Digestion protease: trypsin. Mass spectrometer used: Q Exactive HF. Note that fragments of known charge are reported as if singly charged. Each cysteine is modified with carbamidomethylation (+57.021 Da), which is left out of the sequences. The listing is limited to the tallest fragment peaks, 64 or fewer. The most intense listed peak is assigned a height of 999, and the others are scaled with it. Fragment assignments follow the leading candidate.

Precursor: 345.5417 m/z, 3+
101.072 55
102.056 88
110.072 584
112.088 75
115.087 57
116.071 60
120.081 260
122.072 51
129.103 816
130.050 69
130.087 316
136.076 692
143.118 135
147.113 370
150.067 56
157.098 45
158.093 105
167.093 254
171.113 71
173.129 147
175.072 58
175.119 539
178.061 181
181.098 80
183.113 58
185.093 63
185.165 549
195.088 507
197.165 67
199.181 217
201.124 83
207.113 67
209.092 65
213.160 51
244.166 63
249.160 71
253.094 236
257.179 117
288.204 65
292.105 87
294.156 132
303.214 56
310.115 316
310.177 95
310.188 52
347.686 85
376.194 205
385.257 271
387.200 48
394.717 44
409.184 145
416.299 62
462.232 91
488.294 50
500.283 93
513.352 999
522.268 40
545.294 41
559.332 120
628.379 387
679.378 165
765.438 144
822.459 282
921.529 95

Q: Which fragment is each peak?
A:
147.11: y1+ +K
303.21: y2+ +R
416.30: y3+ +L
513.35: y4+ +P
257.18: y4++
628.38: y5+ +D
765.44: y6+ +H
822.46: y7+ +G
921.53: y8+ +V
213.16: b2+ +LV
522.27: b5+ +GHD
129.10: y1-H2O+
130.09: y1-NH3+
185.17: a2+
294.16: int(VGH)
310.12: int(GHD)
409.18: int(VGHD)
110.07: immonium H
112.09: immonium R-NH3

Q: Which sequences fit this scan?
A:
- LVGHDPLRK, probability 0.99

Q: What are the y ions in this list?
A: y1, y2, y3, y4, y5, y6, y7 and y8.

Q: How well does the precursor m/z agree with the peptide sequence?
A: Calculation gives m/z 345.5417, hence an error of 0.0 ppm.

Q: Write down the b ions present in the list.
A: b2 and b5.

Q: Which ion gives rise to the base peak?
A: The ion y4+ accounts for m/z 513.352: the last 4 residues (PLRK), charge 1+.